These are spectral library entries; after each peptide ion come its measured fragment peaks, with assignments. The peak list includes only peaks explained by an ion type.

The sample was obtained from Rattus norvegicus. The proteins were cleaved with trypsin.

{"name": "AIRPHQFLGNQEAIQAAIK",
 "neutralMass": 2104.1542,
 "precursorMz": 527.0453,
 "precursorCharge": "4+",
 "ms2": [[101.071, 47, "Q immonium"], [102.055, 42, "E immonium"], [110.071, 100, "H immonium"], [120.081, 67, "F immonium"], [129.102, 47, "y1-H2O"], [130.086, 24, "y1-NH3"], [147.112, 40, "y1"], [157.133, 23, "a2"], [200.102, 15, "internal-QA"], [235.118, 26, "internal-PH"], [242.149, 12, "internal-IQ"], [260.196, 14, "y2"], [271.139, 18, "internal-QAA"], [313.186, 21, "internal-AIQ"], [331.233, 12, "y3"], [341.229, 23, "b3"], [352.202, 59, "b6++"], [384.223, 20, "internal-AIQA"], [402.270, 17, "y4"], [425.736, 46, "b7++"], [482.278, 20, "b8++"], [510.789, 18, "b9++"], [513.300, 13, "y5-NH3"], [530.329, 19, "y5"], [567.811, 19, "b10++"], [575.340, 30, "b5"], [623.327, 11, "b11-NH3++"], [631.838, 10, "b11++"], [643.413, 18, "y6"], [703.398, 15, "b6"], [714.449, 21, "y7"], [850.466, 10, "b7"]]}
Match probability: 0.99

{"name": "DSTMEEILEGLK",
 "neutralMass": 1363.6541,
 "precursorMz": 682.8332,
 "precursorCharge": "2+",
 "ms2": [[102.055, 19, "E immonium"], [104.053, 38, "M immonium"], [129.102, 64, "y1-H2O"], [130.086, 48, "y1-NH3"], [143.117, 12, "internal-GL-CO"], [147.112, 63, "y1"], [171.112, 8, "internal-GL"], [175.071, 34, "a2"], [185.055, 24, "b2-H2O"], [199.180, 8, "internal-IL-CO"], [203.066, 19, "b2"], [205.100, 40, "internal-TM-CO"], [215.084, 8, "internal-TM-H2O"], [215.138, 9, "internal-EI-CO"], [227.174, 9, "internal-IL"], [233.095, 17, "internal-TM"], [241.081, 11, "internal-EE-H2O"], [243.133, 24, "internal-EI"], [259.092, 28, "internal-EE"], [260.196, 22, "y2"], [261.090, 18, "internal-ME"], [286.102, 100, "b3-H2O"], [300.154, 29, "internal-LEG"], [304.113, 19, "b3"], [317.217, 61, "y3"], [354.164, 12, "internal-EEI-H2O"], [372.175, 18, "internal-EEI"], [390.131, 20, "internal-MEE"], [428.250, 18, "y4-H2O"], [446.259, 40, "y4"], [559.344, 35, "y5"], [672.426, 30, "y6"], [783.458, 12, "y7-H2O"], [801.469, 36, "y7"], [912.495, 13, "y8-H2O"], [930.511, 52, "y8"], [1061.546, 20, "y9"]]}
Match probability: 0.99

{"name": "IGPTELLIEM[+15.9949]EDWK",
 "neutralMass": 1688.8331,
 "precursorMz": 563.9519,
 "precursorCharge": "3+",
 "ms2": [[102.055, 30, "E immonium"], [129.102, 58, "y1-H2O"], [130.086, 40, "y1-NH3"], [143.118, 14, "a2"], [147.112, 53, "y1"], [159.091, 62, "W immonium"], [171.112, 32, "b2"], [238.118, 35, "internal-GPT-H2O"], [256.128, 17, "internal-GPT"], [310.139, 18, "internal-PTE-H2O"], [328.149, 36, "internal-PTE"], [333.191, 100, "y2"], [385.170, 14, "internal-GPTE"], [392.111, 15, "internal-M[+15.9949]ED"], [441.232, 21, "internal-PTEL"], [448.218, 26, "y3"], [480.243, 32, "b5-H2O"], [498.255, 34, "b5"], [577.261, 18, "y4"], [583.343, 14, "a6"], [593.329, 22, "b6-H2O"], [611.338, 45, "b6"], [660.296, 25, "y5-CH4SO"], [724.295, 23, "y5"], [789.338, 34, "y6-CH4SO"], [853.336, 38, "y6"], [902.422, 30, "y7-CH4SO"]]}
Match probability: 0.99